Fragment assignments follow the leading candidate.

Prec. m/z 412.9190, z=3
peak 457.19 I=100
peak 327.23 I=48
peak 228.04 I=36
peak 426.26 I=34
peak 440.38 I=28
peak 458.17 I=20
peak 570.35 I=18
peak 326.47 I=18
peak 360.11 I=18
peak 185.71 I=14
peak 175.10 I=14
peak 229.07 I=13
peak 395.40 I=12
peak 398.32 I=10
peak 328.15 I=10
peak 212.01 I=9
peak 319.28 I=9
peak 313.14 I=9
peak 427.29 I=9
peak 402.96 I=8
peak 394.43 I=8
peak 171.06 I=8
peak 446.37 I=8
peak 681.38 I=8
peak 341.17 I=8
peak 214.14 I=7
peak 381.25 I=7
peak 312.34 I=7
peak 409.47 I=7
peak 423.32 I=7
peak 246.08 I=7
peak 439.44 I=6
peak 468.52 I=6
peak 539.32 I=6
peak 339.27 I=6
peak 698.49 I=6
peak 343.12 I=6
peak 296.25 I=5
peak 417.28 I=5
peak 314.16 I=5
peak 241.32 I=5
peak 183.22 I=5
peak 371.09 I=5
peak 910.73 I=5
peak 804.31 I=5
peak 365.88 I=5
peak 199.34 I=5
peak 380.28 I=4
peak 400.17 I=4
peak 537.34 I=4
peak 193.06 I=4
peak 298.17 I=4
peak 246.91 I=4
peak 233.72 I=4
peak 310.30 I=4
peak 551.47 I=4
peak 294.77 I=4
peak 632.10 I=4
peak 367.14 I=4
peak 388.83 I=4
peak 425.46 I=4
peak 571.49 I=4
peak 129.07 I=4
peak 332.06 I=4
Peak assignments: 175.10 y1+ +R, 246.08 y2+ +A, 360.11 y3+ +N, 457.19 y4+ +P, 570.35 y5+ +L, 698.49 y6+ +Q, 228.04 b2+ +LN, 327.23 b3+ +V, 426.26 b4+ +V, 539.32 b5+ +I, 343.12 y3-NH3+, 681.38 y6-NH3+, 427.29 b4+ M+1, 458.17 y4+ M+1, 571.49 y5+ M+1
Proposed peptides:
1. LNVVIQLPNAR, probability 0.99
Modified residues: none | Calculated mass: 1235.7350 Da | Intensity explained: 50% | Bonds covered: 9 of 10 | Precursor neutral mass: 1235.735 Da

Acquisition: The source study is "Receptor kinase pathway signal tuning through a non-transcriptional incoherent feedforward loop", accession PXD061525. This one is from Arabidopsis thaliana. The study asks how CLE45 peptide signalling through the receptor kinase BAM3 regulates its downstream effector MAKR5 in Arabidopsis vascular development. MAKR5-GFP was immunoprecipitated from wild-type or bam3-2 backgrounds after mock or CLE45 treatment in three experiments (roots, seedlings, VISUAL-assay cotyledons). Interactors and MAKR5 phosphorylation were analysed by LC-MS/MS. The sample: treatment: CLE45 peptide; material: roots; dose: 20 nM; time: 3 h treatment; extract: anti-GFP immunoprecipitate, gel lane 15-250 kDa. The enzyme used for digestion was trypsin. The measurements were made on Orbitrap Fusion. The fragment scans are low resolution (about ±0.5 m/z).